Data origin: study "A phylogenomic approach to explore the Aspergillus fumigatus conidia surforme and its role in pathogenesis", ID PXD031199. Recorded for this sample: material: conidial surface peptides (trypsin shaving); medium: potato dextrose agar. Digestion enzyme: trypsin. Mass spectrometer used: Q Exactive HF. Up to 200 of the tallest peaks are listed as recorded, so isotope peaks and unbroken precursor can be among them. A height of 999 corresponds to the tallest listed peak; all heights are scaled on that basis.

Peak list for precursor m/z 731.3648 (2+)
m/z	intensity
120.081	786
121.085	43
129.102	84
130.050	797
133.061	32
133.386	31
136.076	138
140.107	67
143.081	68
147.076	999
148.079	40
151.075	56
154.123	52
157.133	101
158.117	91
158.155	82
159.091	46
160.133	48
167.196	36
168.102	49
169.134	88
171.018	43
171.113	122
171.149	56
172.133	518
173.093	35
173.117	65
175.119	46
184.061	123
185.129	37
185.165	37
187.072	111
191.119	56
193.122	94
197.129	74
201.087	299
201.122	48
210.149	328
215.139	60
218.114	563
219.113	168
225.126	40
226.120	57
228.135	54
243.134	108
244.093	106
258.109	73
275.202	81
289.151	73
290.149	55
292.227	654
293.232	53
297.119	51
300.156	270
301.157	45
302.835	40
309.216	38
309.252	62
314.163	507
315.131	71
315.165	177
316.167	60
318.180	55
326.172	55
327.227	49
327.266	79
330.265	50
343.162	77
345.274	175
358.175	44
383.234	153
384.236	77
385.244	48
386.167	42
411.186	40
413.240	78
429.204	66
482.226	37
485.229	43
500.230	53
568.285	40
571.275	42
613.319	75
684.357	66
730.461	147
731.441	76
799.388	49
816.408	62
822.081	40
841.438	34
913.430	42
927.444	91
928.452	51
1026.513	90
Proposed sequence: LGELEAADQVFAAQ
Conf.: confident
Chemical formula: C64H100N16O23 | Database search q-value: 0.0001 | Precursor neutral mass: 1460.715 Da | Peptide ends: one end was not made by the enzyme
Marked peaks:
147.076 → y1
218.114 → y2
289.151 → y3
171.113 → b2
300.156 → b3
413.240 → b4
613.319 → b6
684.357 → b7
799.388 → b8
927.444 → b9
1026.513 → b10
130.050 → y1-NH3
201.087 → y2-NH3
385.244 → a4
143.081 → internal AA
187.072 → internal GE
191.119 → internal FA-CO
215.139 → internal EL-CO
219.113 → internal FA
225.126 → internal EL-H2O
228.135 → internal QV
243.134 → internal EL
244.093 → internal DQ
258.109 → internal AAD
290.149 → internal FAA
315.131 → internal ADQ
318.180 → internal VFA
343.162 → internal DQV
386.167 → internal AADQ
120.081 → imm F
121.085 → imm F M+1
148.079 → y1 M+1
301.157 → b3 M+1
928.452 → b9 M+1